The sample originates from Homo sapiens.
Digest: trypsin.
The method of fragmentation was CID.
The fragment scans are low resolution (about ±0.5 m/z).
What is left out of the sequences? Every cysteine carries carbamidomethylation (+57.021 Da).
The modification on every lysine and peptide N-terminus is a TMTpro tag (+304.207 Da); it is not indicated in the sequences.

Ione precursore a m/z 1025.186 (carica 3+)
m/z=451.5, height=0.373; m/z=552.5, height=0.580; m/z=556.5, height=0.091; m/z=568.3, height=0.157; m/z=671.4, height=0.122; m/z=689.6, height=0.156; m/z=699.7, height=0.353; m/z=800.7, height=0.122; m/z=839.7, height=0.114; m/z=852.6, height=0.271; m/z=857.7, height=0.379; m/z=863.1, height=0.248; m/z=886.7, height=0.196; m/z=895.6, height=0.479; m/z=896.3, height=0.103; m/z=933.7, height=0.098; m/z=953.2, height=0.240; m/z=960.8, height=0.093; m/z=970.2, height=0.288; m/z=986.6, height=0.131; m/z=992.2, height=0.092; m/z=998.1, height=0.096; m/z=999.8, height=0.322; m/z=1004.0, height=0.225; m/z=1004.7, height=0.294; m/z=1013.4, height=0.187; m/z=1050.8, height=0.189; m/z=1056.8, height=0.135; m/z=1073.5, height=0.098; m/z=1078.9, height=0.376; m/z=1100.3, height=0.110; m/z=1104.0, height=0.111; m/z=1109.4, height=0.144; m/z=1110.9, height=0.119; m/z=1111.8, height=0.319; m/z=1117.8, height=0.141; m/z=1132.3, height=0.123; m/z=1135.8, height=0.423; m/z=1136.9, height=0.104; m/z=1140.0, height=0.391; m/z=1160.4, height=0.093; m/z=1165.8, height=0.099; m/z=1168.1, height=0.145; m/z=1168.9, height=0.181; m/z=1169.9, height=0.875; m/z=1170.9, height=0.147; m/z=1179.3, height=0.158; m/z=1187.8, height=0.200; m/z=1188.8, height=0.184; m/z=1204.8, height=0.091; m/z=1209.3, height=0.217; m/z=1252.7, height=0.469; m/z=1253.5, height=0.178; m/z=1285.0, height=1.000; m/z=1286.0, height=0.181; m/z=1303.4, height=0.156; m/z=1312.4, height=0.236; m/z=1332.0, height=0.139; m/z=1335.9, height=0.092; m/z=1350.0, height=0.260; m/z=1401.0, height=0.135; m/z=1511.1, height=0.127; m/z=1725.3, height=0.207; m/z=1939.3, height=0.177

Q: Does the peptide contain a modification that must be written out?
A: Yes. To be listed: oxidation on M17.

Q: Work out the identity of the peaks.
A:
451.5	y1
552.5	y2
689.6	b4
699.7	y3
800.7	y4
839.7	y5-H2O
852.6	b5
857.7	y5
863.1	b13++
886.7	y13-H2O++
895.6	y13++
953.2	y14++
970.2	b15++
986.6	y6-H2O
999.8	b6
1004.7	y6
1056.8	b7
1100.3	b17-H2O++
1109.4	b17++
1111.8	y17++
1117.8	y7-H2O
1135.8	y7
1136.9	y7 iso1
1169.9	b8
1170.9	b8 iso1
1179.3	b19-H2O++
1252.7	b20-H2O++
1285.0	b9
1286.0	b9 iso1
1303.4	b21-H2O++
1312.4	b21++
1350.0	y9
1511.1	b11
1939.3	b15

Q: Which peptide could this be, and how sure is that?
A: GVVEYFGLDPEDVDVMM(ox)GTFTK - almost certain, 98%

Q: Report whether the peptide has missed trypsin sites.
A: No site was missed.

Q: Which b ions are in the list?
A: b4, b5, b6, b7, b8, b9, b11, b13, b15, b17 and b21.

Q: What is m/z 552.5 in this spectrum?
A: The annotation at m/z 552.5 is y2, which stands for the last 2 residues (TK), charge 1+.